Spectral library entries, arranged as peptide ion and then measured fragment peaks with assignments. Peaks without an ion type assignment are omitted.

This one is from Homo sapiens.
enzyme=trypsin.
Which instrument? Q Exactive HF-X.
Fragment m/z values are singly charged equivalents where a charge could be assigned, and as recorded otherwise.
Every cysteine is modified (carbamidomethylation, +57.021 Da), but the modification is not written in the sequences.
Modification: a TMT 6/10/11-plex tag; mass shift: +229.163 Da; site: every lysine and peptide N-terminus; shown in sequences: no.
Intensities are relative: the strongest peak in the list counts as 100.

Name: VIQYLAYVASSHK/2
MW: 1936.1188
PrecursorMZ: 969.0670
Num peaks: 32
101.071 4 imm Q
110.072 15 imm H
136.076 10 imm Y
230.171 100 cleaved tag
242.151 4 int. IQ
301.245 28 a1
329.240 53 b1
376.277 38 y1
405.215 4 int. IQY
414.329 5 a2
442.324 27 b2
513.336 20 y2
542.389 5 a3
570.384 37 b3
687.401 14 y4
705.453 7 a4
733.448 25 b4
758.440 20 y5
818.539 3 a5
846.532 19 b5
857.508 10 y6
917.569 11 b6
1020.571 12 y7
1052.641 3 a7
1080.634 14 b7
1091.610 13 y8
1179.704 10 b8
1204.697 9 y9
1250.740 5 b9
1337.773 2 b10
1478.798 3 y11-NH3
1495.818 6 y11
Posterior probability: 99%

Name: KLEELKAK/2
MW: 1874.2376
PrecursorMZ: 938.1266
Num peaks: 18
230.171 12 cleaved tag
376.277 3 y1
447.314 2 y2
559.435 1 a1
587.430 4 b1
700.514 1 b2
804.573 2 y3
829.557 2 b3
917.657 2 y4
958.600 3 b4
1046.701 1 y5
1071.684 1 b5
1175.744 2 y6
1288.826 3 y7
1400.948 1 a6
1428.943 4 b6
1499.982 2 b7
1875.251 100 precursor
Posterior probability: 99%